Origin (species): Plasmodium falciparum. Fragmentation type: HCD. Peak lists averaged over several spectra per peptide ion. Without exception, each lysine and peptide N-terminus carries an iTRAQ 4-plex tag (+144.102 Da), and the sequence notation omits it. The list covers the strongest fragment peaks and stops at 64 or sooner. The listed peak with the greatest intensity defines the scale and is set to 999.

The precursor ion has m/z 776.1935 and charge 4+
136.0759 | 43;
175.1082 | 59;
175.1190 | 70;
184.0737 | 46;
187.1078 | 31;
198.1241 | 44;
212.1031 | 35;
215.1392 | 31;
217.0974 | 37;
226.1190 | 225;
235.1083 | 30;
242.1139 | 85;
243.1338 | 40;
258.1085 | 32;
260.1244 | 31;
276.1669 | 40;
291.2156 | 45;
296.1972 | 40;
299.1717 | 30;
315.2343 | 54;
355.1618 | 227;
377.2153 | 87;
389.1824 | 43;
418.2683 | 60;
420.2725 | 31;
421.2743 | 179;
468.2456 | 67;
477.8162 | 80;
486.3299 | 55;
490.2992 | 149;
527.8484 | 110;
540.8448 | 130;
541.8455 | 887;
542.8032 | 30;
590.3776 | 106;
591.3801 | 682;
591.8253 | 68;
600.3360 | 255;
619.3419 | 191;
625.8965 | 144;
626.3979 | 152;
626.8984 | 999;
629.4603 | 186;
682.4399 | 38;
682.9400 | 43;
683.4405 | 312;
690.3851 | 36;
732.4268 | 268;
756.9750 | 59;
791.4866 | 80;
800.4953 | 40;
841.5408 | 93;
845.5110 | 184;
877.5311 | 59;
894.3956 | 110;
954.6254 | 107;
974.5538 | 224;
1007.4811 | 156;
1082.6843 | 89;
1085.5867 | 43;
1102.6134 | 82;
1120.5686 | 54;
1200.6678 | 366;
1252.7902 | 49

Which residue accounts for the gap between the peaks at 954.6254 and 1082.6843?
They sit 128.0589 apart, and that matches glutamine (Q) (residue mass 128.0586).

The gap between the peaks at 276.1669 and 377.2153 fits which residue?
The gap is 101.0484, which matches threonine (T), residue mass 101.0477.

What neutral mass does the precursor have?
The neutral mass is 3100.745 Da, from (m/z − 1.00728) × 4.

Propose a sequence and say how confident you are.
KLVPDIQVALFSATMPQEILELTTR (0.99)

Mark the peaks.
  175.1190 y1+
  198.1241 int(PQ-CO)
  215.1392 int(LT)
  217.0974 int(FS-H2O)
  226.1190 int(PQ)
  235.1083 int(FS)
  242.1139 int(SAT-H2O)
  243.1338 int(EI)
  258.1085 int(QE)
  260.1244 int(SAT)
  276.1669 y2+
  299.1717 int(QVA)
  315.2343 b3++
  355.1618 int(PQE)
  377.2153 y3+
  421.2743 b5++
  468.2456 int(PQEI)
  477.8162 b6++
  490.2992 y4+
  541.8455 b7++
  542.8032 y9-H2O++
  591.3801 b8++
  591.8253 y10-NH3++
  600.3360 y10++
  619.3419 y5+
  626.8984 b9++
  629.4603 b3+
  683.4405 b10++
  732.4268 y6+
  756.9750 b11++
  791.4866 b12-H2O++
  800.4953 b12++
  841.5408 b5+
  845.5110 y7+
  877.5311 b14-H2O++
  954.6254 b6+
  974.5538 y8+
  1082.6843 b7+
  1085.5867 y9-NH3+
  1102.6134 y9+
  1252.7902 b9+